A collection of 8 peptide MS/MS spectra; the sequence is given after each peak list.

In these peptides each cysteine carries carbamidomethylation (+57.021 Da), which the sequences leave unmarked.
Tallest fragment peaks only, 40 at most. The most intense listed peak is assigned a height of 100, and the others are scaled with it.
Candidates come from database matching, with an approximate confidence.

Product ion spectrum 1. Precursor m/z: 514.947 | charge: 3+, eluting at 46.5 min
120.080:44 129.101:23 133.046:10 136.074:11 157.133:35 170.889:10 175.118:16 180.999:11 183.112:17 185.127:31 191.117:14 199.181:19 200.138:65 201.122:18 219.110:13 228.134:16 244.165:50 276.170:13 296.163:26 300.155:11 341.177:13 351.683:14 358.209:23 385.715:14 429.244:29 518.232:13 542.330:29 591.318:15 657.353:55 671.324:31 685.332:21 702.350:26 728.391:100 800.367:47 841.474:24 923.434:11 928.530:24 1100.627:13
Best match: IAFAGNQLADLANPK
Reliability: 99%
Modified residues: none | Bond coverage: 8 of 14 | Source protein: Piwi domain-containing protein (ppw-1, Q86NJ8) | Residues whose order the peaks leave open: I1-A2, F3-Q7, P14-K15
Fragment annotation: y2 244.165, y3 358.209, y4 429.244, y5 542.330, y6 657.353, y7 728.391, y8 841.474, b2 185.127, b7 702.350, y1-H2O 129.101, y3-NH3 341.177, b7-NH3 685.332, a2 157.133, internal AF-CO 191.117, internal AF 219.110, internal LAD 300.155, imm. F 120.080

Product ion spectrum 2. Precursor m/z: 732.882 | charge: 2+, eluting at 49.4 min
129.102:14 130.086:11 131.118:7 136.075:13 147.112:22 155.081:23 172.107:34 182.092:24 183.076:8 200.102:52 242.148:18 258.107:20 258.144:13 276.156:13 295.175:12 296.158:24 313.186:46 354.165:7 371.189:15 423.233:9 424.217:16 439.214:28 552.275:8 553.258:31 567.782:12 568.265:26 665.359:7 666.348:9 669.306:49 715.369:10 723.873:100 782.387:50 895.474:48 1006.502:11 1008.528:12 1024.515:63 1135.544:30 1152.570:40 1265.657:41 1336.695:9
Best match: QALQELLTEYEK
Reliability: 99%
Modified residues: none | Bond coverage: 11 of 11 | Source protein: Alpha-catenin-like protein hmp-1 (hmp-1, P90947) | Residues whose order the peaks leave open: none
Fragment annotation: y1 147.112, y2 276.156, y3 439.214, y4 568.265, y5 669.306, y6 782.387, y7 895.474, y8 1024.515, y9 1152.570, y10 1265.657, y11 1336.695, b2 200.102, b3 313.186, y1-H2O 129.102, y1-NH3 130.086, y2-H2O 258.144, y8-H2O 1006.502, y9-NH3 1135.544, y9-H2O²⁺ 567.782, b2-H2O 182.092, b2-NH3 183.076, b3-H2O 295.175, b3-NH3 296.158, b4-H2O 423.233, b4-NH3 424.217, b5-H2O 552.275, b5-NH3 553.258, b6-H2O 665.359, b6-NH3 666.348, b9-H2O 1008.528, a2 172.107, precursor-H2O²⁺ 723.873, internal LQ 242.148, internal QE 258.107, internal LQE 371.189, imm. Y 136.075

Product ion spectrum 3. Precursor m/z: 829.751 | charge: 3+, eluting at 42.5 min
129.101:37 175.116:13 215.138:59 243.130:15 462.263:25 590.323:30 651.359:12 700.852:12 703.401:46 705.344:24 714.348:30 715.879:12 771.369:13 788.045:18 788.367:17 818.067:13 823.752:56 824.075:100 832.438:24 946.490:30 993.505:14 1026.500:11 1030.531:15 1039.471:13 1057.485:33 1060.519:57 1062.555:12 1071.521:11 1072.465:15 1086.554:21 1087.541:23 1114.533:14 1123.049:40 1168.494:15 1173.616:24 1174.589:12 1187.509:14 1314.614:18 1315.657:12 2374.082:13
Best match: ELADVEREDEKLNNEIQSISR
Reliability: 99%
Modified residues: none | Bond coverage: 12 of 20 | Source protein: Structural maintenance of chromosomes protein 3 (smc-3, B2FDA8) | Residues whose order the peaks leave open: E1-L2, D4-D9, S18-S20
Fragment annotation: y1 175.116, y4 462.263, y5 590.323, y6 703.401, y7 832.438, y8 946.490, y9 1060.519, y10 1173.616, y11²⁺ 651.359, y12²⁺ 715.879, y18²⁺ 1087.541, y19²⁺ 1123.049, b2 243.130, b9 1057.485, b11 1314.614, b12²⁺ 714.348, b13²⁺ 771.369, y19-NH3²⁺ 1114.533, b9-H2O 1039.471, b10-H2O 1168.494, b12-H2O²⁺ 705.344, a2 215.138, precursor-H2O³⁺ 823.752, precursor-NH3³⁺ 824.075

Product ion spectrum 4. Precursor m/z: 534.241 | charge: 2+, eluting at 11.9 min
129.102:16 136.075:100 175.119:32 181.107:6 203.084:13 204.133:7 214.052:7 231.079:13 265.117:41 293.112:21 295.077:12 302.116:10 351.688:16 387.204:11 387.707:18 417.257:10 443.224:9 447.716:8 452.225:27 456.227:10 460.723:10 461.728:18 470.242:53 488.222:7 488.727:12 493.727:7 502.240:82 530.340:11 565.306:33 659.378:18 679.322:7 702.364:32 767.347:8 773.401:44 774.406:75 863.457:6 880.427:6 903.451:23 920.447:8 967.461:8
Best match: M[+15.9949]M[+15.9949]AHLNYR
Reliability: 99%
Modified residues: oxidation on M1 and oxidation on M2 | Bond coverage: 6 of 7 | Source protein: Probable small nuclear ribonucleoprotein-associated protein B (snr-2, P91918) | Residues whose order the peaks leave open: N6-Y7
Fragment annotation: y1 175.119, y3 452.225, y4 565.306, y5 702.364, y5²⁺ 351.688, y6 773.401, y6²⁺ 387.204, y7 920.447, y7²⁺ 460.723, b2 295.077, b2-CH4SO 231.079, b3-CH4SO 302.116, precursor-CH4SO²⁺ 502.240, imm. Y 136.075

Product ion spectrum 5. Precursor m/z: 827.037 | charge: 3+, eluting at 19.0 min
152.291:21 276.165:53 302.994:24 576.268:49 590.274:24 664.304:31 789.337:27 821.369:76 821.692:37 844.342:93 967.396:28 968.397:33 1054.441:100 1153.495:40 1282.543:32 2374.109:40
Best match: ENREGEEPKQEVSFEDGQDTR
Reliability: 90%
Modified residues: none | Bond coverage: 7 of 20 | Source protein: Hyaluronan/mRNA-binding protein domain-containing protein (vig-1, H2KYR1) | Residues whose order the peaks leave open: E1-E7, P8-Q10, F14-D16, G17-D19, T20-R21
Fragment annotation: y2 276.165, y5 576.268, y8 967.396, y9 1054.441, y10 1153.495, y11 1282.543, b7 844.342, b10-H2O²⁺ 590.274, precursor-NH3³⁺ 821.369, y8 13C 968.397

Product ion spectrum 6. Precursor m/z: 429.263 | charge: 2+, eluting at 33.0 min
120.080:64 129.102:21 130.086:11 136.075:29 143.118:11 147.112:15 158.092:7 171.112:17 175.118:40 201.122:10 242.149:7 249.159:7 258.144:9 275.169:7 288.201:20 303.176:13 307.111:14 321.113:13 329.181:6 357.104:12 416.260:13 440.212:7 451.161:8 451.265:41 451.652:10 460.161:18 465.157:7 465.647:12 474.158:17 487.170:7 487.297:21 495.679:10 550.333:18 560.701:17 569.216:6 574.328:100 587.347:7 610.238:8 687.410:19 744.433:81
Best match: IGISALGAR
Reliability: 99%
Modified residues: none | Bond coverage: 7 of 8 | Source protein: Connector enhancer of kinase suppressor of ras (cnk-1, G5EEW9) | Residues whose order the peaks leave open: G7-A8
Fragment annotation: y1 175.118, y3 303.176, y4 416.260, y5 487.297, y6 574.328, y7 687.410, y8 744.433, b2 171.112, y1-NH3 158.092, a2 143.118, internal IS 201.122, internal ALG 242.149, internal GIS 258.144, internal GISA 329.181

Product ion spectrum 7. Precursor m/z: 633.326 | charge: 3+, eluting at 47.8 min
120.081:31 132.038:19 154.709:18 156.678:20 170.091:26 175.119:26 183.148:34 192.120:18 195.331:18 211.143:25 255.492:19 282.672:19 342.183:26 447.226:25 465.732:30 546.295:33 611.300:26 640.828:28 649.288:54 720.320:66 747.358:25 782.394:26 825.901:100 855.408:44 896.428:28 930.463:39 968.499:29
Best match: TMLHQLMLPLASDQGSR
Reliability: 90%
Modified residues: none | Bond coverage: 7 of 16 | Source protein: Ubiquitin conjugation factor E4 ufd-2 (ufd-2, Q09349) | Residues whose order the peaks leave open: T1-Q5, L6-M7, P9-L10, S12-D13, Q14-S16
Fragment annotation: y1 175.119, y4 447.226, y6 649.288, y7 720.320, y9 930.463, y9²⁺ 465.732, b5 611.300, b7 855.408, b8 968.499, internal MLP 342.183

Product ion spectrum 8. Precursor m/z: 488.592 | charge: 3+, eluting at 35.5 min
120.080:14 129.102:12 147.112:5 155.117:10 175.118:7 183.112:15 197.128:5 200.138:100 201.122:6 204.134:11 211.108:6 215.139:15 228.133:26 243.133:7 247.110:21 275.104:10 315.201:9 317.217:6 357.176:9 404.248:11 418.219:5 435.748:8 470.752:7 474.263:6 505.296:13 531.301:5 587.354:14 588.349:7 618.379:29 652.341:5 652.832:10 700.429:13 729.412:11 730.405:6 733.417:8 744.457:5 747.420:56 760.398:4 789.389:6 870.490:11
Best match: AAQYLKEEIGWR
Reliability: 90%
Modified residues: none | Bond coverage: 4 of 11 | Source protein: Arginine-hydroxylase NDUFAF5, mitochondrial (CELE_K09E4.3, Q9NAP7) | Residues whose order the peaks leave open: A1-K6, G10-W11
Fragment annotation: y1 175.118, y3 418.219, y4 531.301, y6 789.389, y10-H2O²⁺ 652.341, y10-NH3²⁺ 652.832

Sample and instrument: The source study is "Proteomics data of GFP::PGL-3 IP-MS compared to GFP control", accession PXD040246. This one is from Caenorhabditis elegans. Immunoprecipitation-mass spectrometry was used to identify protein components of PGL granules in heat-stressed Caenorhabditis elegans embryos. GFP::PGL-3 was pulled down with GFP-Trap beads from extracts of embryos grown at 26 °C and compared with a GFP-only control pull-down. The sample: material: embryos; treatment: heat stress (26 °C); extract: GFP-Trap immunoprecipitation. Proteolysis was carried out with trypsin. MS instrument: Orbitrap Exploris 480 | fragmentation: HCD.